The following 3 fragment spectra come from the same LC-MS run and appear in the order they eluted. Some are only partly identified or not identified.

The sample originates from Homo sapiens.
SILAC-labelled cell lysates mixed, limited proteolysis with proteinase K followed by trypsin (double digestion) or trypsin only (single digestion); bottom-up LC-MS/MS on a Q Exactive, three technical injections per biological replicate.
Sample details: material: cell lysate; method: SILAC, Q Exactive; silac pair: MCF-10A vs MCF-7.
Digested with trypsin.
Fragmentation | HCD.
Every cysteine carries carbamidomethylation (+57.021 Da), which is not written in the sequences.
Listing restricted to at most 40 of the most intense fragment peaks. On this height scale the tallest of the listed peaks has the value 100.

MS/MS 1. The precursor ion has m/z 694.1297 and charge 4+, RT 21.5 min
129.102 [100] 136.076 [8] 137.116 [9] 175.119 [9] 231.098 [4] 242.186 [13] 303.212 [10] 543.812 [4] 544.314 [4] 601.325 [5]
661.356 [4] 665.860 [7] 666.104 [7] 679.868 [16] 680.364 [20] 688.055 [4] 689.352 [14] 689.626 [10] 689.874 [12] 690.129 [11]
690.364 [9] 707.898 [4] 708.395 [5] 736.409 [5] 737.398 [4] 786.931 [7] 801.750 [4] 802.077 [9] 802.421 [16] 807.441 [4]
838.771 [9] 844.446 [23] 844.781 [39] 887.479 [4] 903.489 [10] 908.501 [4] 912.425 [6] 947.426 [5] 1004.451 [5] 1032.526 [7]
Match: LKKTETQEKN[Deamidated]TLPTKETIEQEKR (confidence 99%)
Matched intensity: 57% | Species: Homo sapiens | Observed mass: 2772.490 Da
Explained peaks:
mz,ion
175.119,y(1)
231.098,int TE
242.186,b(2)
303.212,y(2)
543.812,b(9)²⁺
544.314,b(9)²⁺ M+1
601.325,b(10)²⁺
665.860,y(22)⁴⁺
679.868,y(11)²⁺
680.364,y(11)²⁺ M+1
689.352,y(5)
689.626,precursor-H2O⁴⁺
689.874,precursor-NH3⁴⁺
690.129,precursor-NH3⁴⁺ M+1
708.395,b(12)²⁺
736.409,y(12)²⁺
786.931,y(13)²⁺
802.077,y(20)³⁺
807.441,b(14)²⁺
844.446,y(14)²⁺
844.781,y(21)³⁺
887.479,y(22)³⁺
903.489,y(7)
908.501,y(15)²⁺
1032.526,y(8)

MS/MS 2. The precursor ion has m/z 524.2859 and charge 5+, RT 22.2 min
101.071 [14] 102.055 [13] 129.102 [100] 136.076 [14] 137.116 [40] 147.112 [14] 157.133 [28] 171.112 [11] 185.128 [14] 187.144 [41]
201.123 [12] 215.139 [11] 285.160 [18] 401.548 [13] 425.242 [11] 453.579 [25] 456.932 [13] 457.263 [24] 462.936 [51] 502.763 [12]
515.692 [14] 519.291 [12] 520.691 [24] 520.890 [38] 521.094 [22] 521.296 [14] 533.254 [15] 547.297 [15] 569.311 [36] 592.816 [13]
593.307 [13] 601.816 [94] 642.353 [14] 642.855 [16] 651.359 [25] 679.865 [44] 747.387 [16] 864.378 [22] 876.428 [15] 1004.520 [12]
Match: LKKTETQEKNTLPTKETIEQEK selected as M+1 (confidence 80%); else LKKTETQEKN[Deamidated]TLPTKETIEQEK (confidence 5%); else none of these (confidence 15%)
Species: Homo sapiens | Observed mass: 2616.393 Da (M+1 peak)
Explained peaks, taking the likeliest candidate:
mz,ion
101.071,imm(Q)
102.055,imm(E)
129.102,y(1)-H2O
147.112,y(1)
401.548,y(10)³⁺
502.763,y(8)²⁺
533.254,y(4)
592.816,y(10)-H2O²⁺
593.307,y(10)-NH3²⁺
601.816,y(10)²⁺
642.353,b(11)-H2O²⁺
642.855,b(11)-H2O²⁺ M+1
651.359,b(11)²⁺
747.387,y(6)
876.428,y(7)
1004.520,y(8)

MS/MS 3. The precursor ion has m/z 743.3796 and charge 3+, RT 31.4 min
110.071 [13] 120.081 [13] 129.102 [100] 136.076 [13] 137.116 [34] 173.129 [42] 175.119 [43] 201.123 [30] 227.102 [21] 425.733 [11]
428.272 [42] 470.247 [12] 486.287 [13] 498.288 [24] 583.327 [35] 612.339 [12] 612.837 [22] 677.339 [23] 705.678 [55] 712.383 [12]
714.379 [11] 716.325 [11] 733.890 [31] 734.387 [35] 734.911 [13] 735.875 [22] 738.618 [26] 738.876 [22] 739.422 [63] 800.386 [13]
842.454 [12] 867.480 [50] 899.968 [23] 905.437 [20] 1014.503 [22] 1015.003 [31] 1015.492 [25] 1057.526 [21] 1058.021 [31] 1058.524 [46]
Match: ISGGN[Deamidated]DKQGFPMKQGVLTHGR (confidence 98%)
Matched intensity: 53% | Species: Homo sapiens | Observed mass: 2227.117 Da
Explained peaks:
mz,ion
110.071,imm(H)
120.081,imm(F)
173.129,a(2)
175.119,y(1)
201.123,b(2)
425.733,y(8)-NH3²⁺
470.247,y(4)
498.288,y(9)²⁺
583.327,y(5)
612.339,y(11)²⁺
705.678,y(20)³⁺
714.379,y(13)²⁺
739.422,y(7)
842.454,y(15)²⁺
867.480,y(8)
899.968,y(16)²⁺
1014.503,y(19)²⁺
1015.003,y(19)²⁺ M+1
1058.021,y(20)²⁺
1058.524,y(20)²⁺ M+1